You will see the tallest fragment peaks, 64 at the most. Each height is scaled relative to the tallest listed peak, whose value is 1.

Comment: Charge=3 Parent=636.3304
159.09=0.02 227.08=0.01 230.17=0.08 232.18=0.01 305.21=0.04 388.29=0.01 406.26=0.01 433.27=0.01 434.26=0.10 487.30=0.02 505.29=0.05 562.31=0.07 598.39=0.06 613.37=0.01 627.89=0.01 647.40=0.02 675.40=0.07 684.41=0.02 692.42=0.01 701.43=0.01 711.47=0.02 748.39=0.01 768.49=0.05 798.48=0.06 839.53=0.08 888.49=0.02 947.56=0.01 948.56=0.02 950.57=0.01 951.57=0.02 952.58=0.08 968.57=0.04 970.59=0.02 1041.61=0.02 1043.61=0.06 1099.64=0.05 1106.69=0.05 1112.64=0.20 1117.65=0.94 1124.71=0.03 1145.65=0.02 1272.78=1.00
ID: [TMTpro]-EQWSNC[Carbamidomethyl]PTIAQIR 90%
Molecular formula: C76[13C]7H132N22[15N]2O25S; Calculated monoisotopic mass: 1905.9692 Da; Precursor mass error: +0.1 ppm; Backbone bonds with an ion: 6 of 12; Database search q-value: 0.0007; Order not shown by the fragments: S4-C6, T8-I9, A10-R13
Assigned peaks: imm(W) (159.09) | tag ion (305.21) | a1 (406.26) | b1 (434.26) | y4 (487.30) | b2 (562.31) | y6-NH3 (684.41) | y6 (701.43) | b3 (748.39) | y7 (798.48)

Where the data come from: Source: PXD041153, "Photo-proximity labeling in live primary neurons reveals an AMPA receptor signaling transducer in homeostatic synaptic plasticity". The sample was taken from Rattus norvegicus. Sample details: material: primary neurons. Protein digestion was performed with trypsin. Instrument = Orbitrap Exploris 480. Note that fragments of known charge are reported as if singly charged.